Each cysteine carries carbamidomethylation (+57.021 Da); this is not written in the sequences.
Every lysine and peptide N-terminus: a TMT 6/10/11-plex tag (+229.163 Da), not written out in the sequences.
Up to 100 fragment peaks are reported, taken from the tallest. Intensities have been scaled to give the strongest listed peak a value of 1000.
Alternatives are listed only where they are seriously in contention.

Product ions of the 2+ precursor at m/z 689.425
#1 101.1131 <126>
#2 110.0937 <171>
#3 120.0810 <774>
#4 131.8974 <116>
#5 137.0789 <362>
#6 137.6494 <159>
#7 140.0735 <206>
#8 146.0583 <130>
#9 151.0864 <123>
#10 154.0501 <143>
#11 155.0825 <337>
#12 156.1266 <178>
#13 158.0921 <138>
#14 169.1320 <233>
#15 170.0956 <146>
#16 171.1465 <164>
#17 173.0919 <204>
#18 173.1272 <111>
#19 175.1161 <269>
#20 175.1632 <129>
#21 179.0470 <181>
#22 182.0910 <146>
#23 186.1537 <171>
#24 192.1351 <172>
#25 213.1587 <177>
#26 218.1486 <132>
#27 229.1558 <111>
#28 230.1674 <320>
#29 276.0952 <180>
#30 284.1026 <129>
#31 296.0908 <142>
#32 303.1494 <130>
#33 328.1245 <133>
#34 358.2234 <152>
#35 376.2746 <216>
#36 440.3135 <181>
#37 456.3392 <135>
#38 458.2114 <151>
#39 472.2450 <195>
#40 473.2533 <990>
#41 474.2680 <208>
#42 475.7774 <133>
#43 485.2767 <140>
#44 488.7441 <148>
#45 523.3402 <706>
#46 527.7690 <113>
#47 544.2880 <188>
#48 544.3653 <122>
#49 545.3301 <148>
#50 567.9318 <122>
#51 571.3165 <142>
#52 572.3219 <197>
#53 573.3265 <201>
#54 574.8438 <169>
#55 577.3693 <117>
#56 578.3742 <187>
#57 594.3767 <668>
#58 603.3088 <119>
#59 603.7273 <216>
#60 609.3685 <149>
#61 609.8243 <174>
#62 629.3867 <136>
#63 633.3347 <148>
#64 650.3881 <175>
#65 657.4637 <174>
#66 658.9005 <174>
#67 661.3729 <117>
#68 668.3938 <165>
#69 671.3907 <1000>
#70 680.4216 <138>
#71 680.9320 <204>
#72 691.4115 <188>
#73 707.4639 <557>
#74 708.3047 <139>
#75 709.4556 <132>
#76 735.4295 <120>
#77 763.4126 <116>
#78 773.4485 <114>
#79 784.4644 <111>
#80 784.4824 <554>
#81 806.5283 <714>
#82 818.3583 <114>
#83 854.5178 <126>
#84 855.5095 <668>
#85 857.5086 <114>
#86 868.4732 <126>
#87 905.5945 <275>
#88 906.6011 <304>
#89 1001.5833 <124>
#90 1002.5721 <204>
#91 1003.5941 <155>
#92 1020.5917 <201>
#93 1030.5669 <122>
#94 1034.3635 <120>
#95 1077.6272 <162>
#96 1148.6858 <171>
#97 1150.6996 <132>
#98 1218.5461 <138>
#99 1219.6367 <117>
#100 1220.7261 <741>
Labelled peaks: 376.2746 y1; 523.3402 y2; 594.3767 y3; 707.4639 y4; 806.5283 y5; 905.5945 y6; 358.2234 b2; 473.2533 b3; 572.3219 b4; 671.3907 b5; 784.4824 b6; 855.5095 b7; 1002.5721 b8; 1003.5941 y7-NH3; 680.4216 prec-H2O^2; 120.0810 imm. F; 230.1674 tag ion; 906.6011 y6 iso1
Proposed sequence: AGDVVLAFK
Confidence: high, 99%
Competing matches: none close
Modifications: only the fixed ones
Elemental formula: C59[13C]8H110N12[15N]2O16
Calculated monoisotopic mass: 1376.8433 Da
Matched intensity: 39%
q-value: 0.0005
Observed mass: 1376.835 Da
Order not fixed by the main ion series: A1-G2

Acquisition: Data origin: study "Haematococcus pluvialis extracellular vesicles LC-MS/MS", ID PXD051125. Experimental condition: organism: Haematococcus pluvialis; material: extracellular vesicles from culture medium; treatment: high light (350 µmol/m2/s) and sodium acetate (45 mM) stress; extract: exosome protein extraction kit, tryptic peptides; method: TMT labelling, HPLC fractionation, LC-MS/MS. Enzymatic digestion was performed using trypsin.